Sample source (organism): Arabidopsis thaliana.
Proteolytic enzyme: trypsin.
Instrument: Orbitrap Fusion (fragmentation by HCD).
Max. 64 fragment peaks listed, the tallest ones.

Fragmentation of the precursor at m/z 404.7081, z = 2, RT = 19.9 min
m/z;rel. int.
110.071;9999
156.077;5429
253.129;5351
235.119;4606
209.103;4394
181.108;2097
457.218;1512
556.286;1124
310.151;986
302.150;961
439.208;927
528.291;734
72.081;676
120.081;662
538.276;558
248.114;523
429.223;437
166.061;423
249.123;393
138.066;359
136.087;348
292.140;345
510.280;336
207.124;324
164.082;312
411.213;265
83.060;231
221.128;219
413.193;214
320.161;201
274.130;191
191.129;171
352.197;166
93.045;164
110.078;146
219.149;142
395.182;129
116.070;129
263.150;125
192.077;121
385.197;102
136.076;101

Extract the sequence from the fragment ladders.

For precursor m/z 404.7081 and charge 2+: neutral mass 807.402 Da.

y series (read from the C-terminus; start 19.018, water plus a proton):
y1 156.077: +137.059 = H
y2 253.129: +97.052 = P
y3 352.197: +99.068 = V
From the final y ion to the whole peptide (MH+): 456.21 = a gap of unknown composition

Starting from a proton (1.007), the b series reads from the N-terminus:
b2 209.103: +208.096 = tentatively A + H, order unknown
b3 310.151: +101.048 = T
b4 457.218: +147.067 = F
b5 556.286: +99.068 = V
Last b ion to MH+ minus water: 234.11 = tentatively A + Y, or F + S, or H + P, order unknown

Partial sequence: <gap 208.096>TFVPH.

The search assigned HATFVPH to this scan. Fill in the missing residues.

- HA: calculated 208.096, observed 208.096
Whole peptide: calculated 807.403 Da, measured 807.402.

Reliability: 95%
Fragment ions: 110.07 (Imm-H); 156.08 (y1); 253.13 (y2); 235.12 (y2-H2O); 209.10 (b2); 181.11 (a2); 457.22 (b4); 556.29 (b5); 310.15 (b3); 302.15 (int. ATF-H2O); 439.21 (b4-H2O); 528.29 (a5); 72.08 (Imm-V); 120.08 (Imm-F); 538.28 (b5-H2O); 429.22 (a4); 249.12 (int. TF); 138.07 (y1-H2O); 292.14 (b3-H2O); 221.13 (int. TF-CO); 320.16 (int. ATF); 352.20 (y3)